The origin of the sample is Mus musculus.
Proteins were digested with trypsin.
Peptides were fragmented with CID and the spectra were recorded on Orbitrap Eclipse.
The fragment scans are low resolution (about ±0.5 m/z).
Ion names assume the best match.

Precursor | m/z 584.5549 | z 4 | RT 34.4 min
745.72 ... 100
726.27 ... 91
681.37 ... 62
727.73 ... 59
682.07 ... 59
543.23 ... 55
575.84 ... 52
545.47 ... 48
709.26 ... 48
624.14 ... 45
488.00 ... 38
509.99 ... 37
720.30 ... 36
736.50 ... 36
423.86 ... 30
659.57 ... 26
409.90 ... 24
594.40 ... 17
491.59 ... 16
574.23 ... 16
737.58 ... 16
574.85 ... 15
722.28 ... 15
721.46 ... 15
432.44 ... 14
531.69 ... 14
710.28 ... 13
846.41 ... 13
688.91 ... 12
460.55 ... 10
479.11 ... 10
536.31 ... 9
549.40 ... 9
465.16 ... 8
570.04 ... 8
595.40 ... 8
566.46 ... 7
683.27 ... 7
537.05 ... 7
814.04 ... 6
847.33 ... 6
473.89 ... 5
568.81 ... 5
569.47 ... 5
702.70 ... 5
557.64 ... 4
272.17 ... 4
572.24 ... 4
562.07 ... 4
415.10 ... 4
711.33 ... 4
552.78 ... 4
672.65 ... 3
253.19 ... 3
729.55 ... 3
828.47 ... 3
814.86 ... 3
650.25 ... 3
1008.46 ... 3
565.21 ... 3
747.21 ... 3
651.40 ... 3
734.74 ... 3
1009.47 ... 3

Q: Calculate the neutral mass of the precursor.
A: Neutral mass = 4 × (m/z − 1.00728) = 2334.190 Da.

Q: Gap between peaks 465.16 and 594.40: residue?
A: With a residue mass of 129.04, glutamate (E) matches the gap of 129.24.

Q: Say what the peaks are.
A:
mz,ion
272.17,y2
423.86,b4²⁺
460.55,y5²⁺
465.16,b1
488.00,b5²⁺
509.99,y6²⁺
543.23,y11³⁺
545.47,b6²⁺
574.23,y7²⁺
594.40,b2
595.40,b2 M+1
624.14,y8²⁺
659.57,b8²⁺
681.37,a3 or y9²⁺
688.91,b12³⁺
709.26,b3 or b9²⁺
745.72,y10²⁺
814.04,y11²⁺
846.41,b4
847.33,b4 M+1

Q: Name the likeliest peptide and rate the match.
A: (+304.21)-C(+57.02)EDHQDVEVSQK(+304.21)PR [secure, 99%]

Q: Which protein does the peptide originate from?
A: LBH domain containing 1 (Lbhd1, A0A087WPA0), residues 43 to 56.

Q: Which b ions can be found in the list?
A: b1, b2, b4, b5, b6, b8 and b12.